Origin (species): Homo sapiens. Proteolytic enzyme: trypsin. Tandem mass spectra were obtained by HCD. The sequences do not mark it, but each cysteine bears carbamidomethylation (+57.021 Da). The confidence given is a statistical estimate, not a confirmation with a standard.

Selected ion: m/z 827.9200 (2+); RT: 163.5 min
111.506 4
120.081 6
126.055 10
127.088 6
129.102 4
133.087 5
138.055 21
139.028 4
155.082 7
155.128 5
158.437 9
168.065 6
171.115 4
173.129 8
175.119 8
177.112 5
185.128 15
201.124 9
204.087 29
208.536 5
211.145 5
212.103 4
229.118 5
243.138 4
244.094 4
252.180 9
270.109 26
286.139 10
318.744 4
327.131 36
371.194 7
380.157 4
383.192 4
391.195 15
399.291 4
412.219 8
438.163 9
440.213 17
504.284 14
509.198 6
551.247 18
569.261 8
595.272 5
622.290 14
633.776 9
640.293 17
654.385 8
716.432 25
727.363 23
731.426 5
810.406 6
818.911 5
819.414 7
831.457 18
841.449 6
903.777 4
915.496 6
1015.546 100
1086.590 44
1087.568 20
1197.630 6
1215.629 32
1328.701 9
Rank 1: GPGDLEAPSN[+0.9840]LVISER
Match probability: 99%
Matched intensity: 63%
Bond coverage: 11 of 15
Measured neutral mass: 1653.825 Da
Stretches of unproven order: G1-P2, P8-S9, L11-V12, S14-E15
Fragment matches: {"1015.546": "y9", "1086.590": "y10", "327.131": "b4", "1215.629": "y11", "270.109": "internal PGD", "716.432": "y6", "831.457": "y7", "551.247": "b6-H2O", "440.213": "b5", "640.293": "b7", "391.195": "y3", "622.290": "b7-H2O", "504.284": "y4", "286.139": "internal GDL", "1328.701": "y12", "201.124": "internal IS", "569.261": "b6", "173.129": "internal IS-CO", "412.219": "a5", "175.119": "y1", "819.414": "precursor-NH3^2+", "155.082": "b2", "127.088": "a2", "1197.630": "y11-H2O", "818.911": "precursor-H2O^2+", "229.118": "internal DL", "383.192": "internal PGDL", "212.103": "b3"}